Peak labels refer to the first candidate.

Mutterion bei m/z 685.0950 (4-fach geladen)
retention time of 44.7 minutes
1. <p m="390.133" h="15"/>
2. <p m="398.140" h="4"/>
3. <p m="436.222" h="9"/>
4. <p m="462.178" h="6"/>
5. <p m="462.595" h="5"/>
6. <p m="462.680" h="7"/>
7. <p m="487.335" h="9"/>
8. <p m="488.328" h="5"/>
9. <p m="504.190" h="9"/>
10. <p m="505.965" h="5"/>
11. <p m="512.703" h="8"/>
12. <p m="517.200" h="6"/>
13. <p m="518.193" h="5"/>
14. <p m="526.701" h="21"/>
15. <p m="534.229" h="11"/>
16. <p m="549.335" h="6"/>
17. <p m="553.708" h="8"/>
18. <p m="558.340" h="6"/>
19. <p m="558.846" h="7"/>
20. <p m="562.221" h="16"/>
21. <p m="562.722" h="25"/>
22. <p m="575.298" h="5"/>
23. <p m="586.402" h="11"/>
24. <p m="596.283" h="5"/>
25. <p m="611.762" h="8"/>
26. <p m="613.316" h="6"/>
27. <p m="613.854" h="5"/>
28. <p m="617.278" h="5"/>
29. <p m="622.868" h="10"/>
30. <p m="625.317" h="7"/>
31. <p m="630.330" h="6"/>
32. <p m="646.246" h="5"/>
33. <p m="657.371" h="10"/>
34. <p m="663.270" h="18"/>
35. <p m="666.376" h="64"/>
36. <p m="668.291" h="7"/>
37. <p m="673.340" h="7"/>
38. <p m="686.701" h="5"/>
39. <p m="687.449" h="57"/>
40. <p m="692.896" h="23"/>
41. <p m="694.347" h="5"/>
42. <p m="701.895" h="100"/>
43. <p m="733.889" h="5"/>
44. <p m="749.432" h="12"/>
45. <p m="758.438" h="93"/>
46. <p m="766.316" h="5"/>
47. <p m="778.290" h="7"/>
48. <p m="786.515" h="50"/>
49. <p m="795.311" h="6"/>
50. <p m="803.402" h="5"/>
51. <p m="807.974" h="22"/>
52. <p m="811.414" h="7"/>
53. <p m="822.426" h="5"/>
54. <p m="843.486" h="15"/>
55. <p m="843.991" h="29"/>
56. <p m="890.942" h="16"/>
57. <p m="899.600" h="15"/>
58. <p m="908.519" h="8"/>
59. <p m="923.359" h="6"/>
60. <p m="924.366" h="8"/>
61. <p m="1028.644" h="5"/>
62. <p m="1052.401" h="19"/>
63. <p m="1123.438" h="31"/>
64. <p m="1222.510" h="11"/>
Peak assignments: 487.335 [y4]; 586.402 [y5]; 687.449 [y6]; 786.515 [y7]; 899.600 [y8]; 1028.644 [y9]; 558.340 [y10^2]; 622.868 [y11^2]; 666.376 [y12^2]; 701.895 [y13^2]; 758.438 [y14^2]; 505.965 [y14^3]; 807.974 [y15^2]; 843.486 [y16^2]; 534.229 [b5]; 663.270 [b6]; 923.359 [b8]; 1052.401 [b9]; 1123.438 [b10]; 1222.510 [b11]; 549.335 [y10-H2O^2]; 613.854 [y11-H2O^2]; 657.371 [y12-H2O^2]; 692.896 [y13-H2O^2]; 749.432 [y14-H2O^2]; 517.200 [b5-NH3]; 646.246 [b6-NH3]; 390.133 [int. EME]; 518.193 [int. QEME]; 558.846 [y10^2 13C]; 843.991 [y16^2 13C]
Peptide: FGSNQEMEEAVLASESELVTVALKR
Probability correct: 0.99
Next best: none found
Molecular formula: C117H193N31O42S
Theoretical neutral mass: 2736.3640 Da
Precursor error: -4.8 ppm
Explained intensity: 72%
Backbone bonds with an ion: 16 of 24
Precursor neutral mass: 2736.351 Da
Order not shown by the fragments: F1-Q5, M7-E8, A22-R25

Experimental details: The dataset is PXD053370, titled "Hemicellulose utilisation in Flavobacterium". The biological source of the sample is Flavobacterium sp. F52. Sample conditions: strain: DSM2064 (UW101); material: whole cells; medium: minimal A medium with xyloglucan. Digestion: trypsin. For these measurements the instrument was Orbitrap Fusion.